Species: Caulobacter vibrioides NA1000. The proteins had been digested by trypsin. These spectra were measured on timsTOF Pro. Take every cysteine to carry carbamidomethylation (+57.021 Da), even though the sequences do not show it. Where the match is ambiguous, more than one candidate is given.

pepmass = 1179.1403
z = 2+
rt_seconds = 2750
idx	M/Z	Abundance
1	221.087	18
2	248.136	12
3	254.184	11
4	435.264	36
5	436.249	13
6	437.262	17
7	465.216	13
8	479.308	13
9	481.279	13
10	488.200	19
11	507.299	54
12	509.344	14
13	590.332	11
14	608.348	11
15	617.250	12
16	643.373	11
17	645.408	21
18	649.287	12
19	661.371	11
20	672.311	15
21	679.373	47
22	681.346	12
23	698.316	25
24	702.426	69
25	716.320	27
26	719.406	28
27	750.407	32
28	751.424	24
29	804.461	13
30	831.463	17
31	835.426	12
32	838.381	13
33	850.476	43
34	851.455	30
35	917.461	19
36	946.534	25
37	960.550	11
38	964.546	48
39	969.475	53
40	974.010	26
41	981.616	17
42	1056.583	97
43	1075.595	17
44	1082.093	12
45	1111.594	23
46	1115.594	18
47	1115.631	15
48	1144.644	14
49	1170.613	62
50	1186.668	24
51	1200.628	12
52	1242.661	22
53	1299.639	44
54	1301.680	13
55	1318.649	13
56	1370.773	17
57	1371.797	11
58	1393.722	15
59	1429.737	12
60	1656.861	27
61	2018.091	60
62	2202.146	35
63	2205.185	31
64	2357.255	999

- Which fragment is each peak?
  p (2357.255), y6 (702.426), p-NH3++ (1170.613), y19-NH3 (2018.091), b6 (507.299), b11 (964.546), b8 (679.373), y3 (435.264), b9 (750.407), b10 (851.455), b11-H2O (946.534), b12 (1111.594), b13 (1242.661), y5 (645.408), y17-NH3++ (917.461), y7 (831.463), y12 (1393.722), y10 (1115.631), b5 (436.249), b7-H2O (590.332), b7 (608.348), b8-H2O (661.371)

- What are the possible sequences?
  GPPALATAATIFMGQVEGPIFIR - almost certain, 98%

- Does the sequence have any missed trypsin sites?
  No missed sites.